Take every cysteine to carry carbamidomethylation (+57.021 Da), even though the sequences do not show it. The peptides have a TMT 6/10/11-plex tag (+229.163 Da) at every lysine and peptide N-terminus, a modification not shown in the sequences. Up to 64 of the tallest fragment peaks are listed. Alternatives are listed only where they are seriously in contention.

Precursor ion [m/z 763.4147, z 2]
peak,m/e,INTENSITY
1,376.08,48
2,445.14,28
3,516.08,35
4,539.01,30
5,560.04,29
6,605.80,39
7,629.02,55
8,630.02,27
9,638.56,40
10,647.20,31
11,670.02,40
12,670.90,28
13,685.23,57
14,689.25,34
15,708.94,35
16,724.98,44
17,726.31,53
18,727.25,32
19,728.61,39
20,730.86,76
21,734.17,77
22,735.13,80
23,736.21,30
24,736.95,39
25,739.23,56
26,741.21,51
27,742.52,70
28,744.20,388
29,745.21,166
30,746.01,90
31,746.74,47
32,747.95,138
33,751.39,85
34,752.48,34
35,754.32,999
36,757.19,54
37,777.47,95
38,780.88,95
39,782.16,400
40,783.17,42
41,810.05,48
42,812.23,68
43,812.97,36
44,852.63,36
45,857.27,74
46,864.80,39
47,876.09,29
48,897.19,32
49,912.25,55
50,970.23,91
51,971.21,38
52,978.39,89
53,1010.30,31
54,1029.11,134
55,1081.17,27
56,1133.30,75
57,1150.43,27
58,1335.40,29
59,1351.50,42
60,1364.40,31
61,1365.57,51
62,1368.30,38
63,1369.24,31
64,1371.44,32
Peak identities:
782.16,y(5)
897.19,y(6)
1010.30,y(7)
1081.17,y(8)
445.14,b(2)
516.08,b(3)
629.02,b(4)
744.20,b(5)
857.27,b(6)
970.23,b(7)
1133.30,b(8)
1351.50,b(9)
539.01,y(3)-17
754.32,parent-18^2+
630.02,b(4) M+1
745.21,b(5) M+1
783.17,y(5) M+1
971.21,b(7) M+1
Ranked matches: {"SQAIDLLYW[Dioxidation]R": "90%"}
Monoisotopic mass: 1524.8139 Da
Error: +0.6 ppm
Share of listed intensity explained: 51%
Cleavages seen: 8 of 9
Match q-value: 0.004
Protein: Reticulon (Rtn1, A3QM89)
Protein positions: 64-73
Protein's organism: Mus musculus
Neutral mass: 1524.815 Da

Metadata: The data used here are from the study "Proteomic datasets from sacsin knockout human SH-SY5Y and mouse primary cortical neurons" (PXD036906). Material from Mus musculus was analysed. Digestion of the proteins employed trypsin. Acquired with CID fragmentation. Fragment m/z values are accurate only to about 0.5.